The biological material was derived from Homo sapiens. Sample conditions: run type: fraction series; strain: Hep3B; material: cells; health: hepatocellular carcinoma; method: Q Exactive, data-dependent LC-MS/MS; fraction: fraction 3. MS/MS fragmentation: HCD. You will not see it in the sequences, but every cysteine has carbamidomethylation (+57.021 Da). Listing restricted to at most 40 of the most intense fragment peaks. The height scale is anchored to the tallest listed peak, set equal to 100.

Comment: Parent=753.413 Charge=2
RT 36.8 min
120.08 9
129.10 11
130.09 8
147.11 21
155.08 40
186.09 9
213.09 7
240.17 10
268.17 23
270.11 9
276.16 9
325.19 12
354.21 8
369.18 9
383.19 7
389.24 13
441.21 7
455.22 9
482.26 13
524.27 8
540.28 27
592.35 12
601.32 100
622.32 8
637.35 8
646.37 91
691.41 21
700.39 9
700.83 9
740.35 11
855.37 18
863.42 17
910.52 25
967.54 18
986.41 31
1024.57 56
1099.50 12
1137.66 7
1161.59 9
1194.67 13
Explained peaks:
147.11	y1 +K
276.16	y2 +E
389.24	y3 +L
601.32	y5 +PD
700.39	y6 +V
910.52	y8 +PL
967.54	y9 +G
1024.57	y10 +G
1137.66	y11 +L
1194.67	y12 +G
646.37	y13++ +P
369.18	b4
482.26	b5 +L
129.10	y1-H2O
130.09	y1-NH3
155.08	internal PG
213.09	internal DP
268.17	internal PGL
270.11	internal DPG
325.19	internal PGLG
383.19	internal DPGL
455.22	internal PDLE
Leading candidate: VDPGLGGPLVPDLEK
How sure: near certain, 99%
Other possibilities: nothing close
Molecular formula: C68H112N16O22
Share of listed intensity explained: 68%
Backbone bonds with an ion: 11 of 14
Source protein: STAM-binding protein (STAMBP, O95630)
Location: 188-202
Taxon: Homo sapiens
Order not fixed by the main ion series: V1-D2, P8-L9, P11-D12